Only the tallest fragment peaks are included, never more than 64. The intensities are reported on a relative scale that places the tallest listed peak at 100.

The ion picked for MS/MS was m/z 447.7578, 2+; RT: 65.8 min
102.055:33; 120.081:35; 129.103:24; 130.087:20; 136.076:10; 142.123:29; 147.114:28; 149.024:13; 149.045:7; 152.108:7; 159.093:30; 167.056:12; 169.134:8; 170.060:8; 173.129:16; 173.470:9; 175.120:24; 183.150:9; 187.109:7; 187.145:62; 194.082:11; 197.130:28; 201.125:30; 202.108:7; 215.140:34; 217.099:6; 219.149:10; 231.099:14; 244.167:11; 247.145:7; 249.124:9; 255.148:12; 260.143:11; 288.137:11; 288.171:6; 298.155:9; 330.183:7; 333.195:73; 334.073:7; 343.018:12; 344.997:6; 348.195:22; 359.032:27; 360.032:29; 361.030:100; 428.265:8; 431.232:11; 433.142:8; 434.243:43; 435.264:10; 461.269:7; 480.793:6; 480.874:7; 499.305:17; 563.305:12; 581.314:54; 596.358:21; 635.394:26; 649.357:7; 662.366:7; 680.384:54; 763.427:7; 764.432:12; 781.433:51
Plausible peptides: {"ITVFTWK": "secure, 99%"}
Modifications: none | Calculated monoisotopic mass: 893.5011 Da | Precursor mass error: -0.0 ppm | Share of listed intensity explained: 54% | Species: Mus musculus | Residues the ladder does not order: none
Peak assignments: 333.195 (y2); 187.145 (a2); 680.384 (y5); 581.314 (y4); 781.433 (y6); 434.243 (y3); 120.081 (imm(F)); 215.140 (b2); 201.125 (int TV); 159.093 (imm(W)); 197.130 (b2-H2O); 147.114 (y1); 129.103 (y1-H2O); 348.195 (int TVF); 130.087 (y1-NH3); 173.129 (int TV-CO); 563.305 (y4-H2O); 288.137 (int TW); 260.143 (int TW-CO); 219.149 (int VF-CO); 249.124 (int FT); 247.145 (int VF); 662.366 (y5-H2O); 330.183 (int TVF-H2O); 763.427 (y6-H2O)

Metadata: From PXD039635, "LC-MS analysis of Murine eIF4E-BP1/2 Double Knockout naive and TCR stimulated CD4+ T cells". Origin (species): Mus musculus. Experimental condition: material: CD4+ T cells. Digestion of the proteins employed trypsin. Analysis was carried out on Orbitrap Fusion.